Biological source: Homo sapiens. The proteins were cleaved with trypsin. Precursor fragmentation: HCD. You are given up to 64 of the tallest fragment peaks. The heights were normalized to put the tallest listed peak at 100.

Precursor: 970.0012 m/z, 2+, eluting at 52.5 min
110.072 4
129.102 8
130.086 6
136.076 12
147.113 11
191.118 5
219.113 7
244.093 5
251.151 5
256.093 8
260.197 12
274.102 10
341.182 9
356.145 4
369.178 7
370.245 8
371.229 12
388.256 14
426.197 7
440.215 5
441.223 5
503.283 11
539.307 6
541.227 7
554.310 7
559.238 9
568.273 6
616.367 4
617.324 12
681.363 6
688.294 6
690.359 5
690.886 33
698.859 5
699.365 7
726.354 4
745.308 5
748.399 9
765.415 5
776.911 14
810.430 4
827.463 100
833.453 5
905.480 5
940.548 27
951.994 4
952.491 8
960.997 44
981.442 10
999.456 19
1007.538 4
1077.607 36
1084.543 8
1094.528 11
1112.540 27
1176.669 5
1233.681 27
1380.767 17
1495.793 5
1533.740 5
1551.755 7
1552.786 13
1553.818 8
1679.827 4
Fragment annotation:
147.11,y1
260.20,y2
388.26,y3
503.28,y4
616.37,y5
827.46,y7
940.55,y8
1077.61,y9
539.31,y9 2+
1176.67,y10
1380.77,y12
690.89,y12 2+
1495.79,y13
748.40,y13 2+
776.91,y14 2+
833.45,y15 2+
905.48,y17 2+
274.10,b3
559.24,b6
999.46,b10
1112.54,b11
1551.76,b15
129.10,y1-H2O
130.09,y1-NH3
370.25,y3-H2O
371.23,y3-NH3
810.43,y7-NH3
256.09,b3-H2O
369.18,b4-H2O
426.20,b5-H2O
541.23,b6-H2O
688.29,b7-H2O
981.44,b10-H2O
1094.53,b11-H2O
1533.74,b15-H2O
1084.54,a11
961.00,precursor-H2O 2+
244.09,int(DQ)
251.15,int(HL)
440.22,int(PNLD)
441.22,int(FGVH)
568.27,int(PNLDQ)
110.07,immonium H
Peptide: EGSLGN[+0.9840]FGVHLPNLDQLK
Assignment confidence: high
Modifications: deamidation on N6
Calculated monoisotopic mass: 1937.9847 Da
Error: +1.6 ppm
Explained intensity: 78%
Bond coverage: 14 of 17
Taxon: Homo sapiens
Precursor neutral mass: 1937.988 Da
Order taken from the database: G2-S3, F7-G8, P12-N13